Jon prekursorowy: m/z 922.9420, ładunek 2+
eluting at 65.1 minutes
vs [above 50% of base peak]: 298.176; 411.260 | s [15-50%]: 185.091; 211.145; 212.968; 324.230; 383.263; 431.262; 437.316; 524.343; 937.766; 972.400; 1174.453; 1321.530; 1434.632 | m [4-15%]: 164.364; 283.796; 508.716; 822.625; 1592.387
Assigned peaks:
431.262	y4
972.400	y8
1174.453	y10
1321.530	y11
1434.632	y12
185.091	b2
298.176	b3
411.260	b4
524.343	b5
383.263	a4
211.145	int(PL)
324.230	int(PLI)
Sequence: SPLIIFSDC(triox)DM(ox)KNAVK
Estimated confidence: 35%

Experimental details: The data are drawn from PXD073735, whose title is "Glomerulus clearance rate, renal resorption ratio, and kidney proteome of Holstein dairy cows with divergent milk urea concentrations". organism=Bos taurus. Sample details: strain: German Holstein; material: kidney cortex and medulla; medium: total mixed ration, 15% crude protein. Proteins were subjected to digestion with trypsin. Acquired on Q Exactive HF.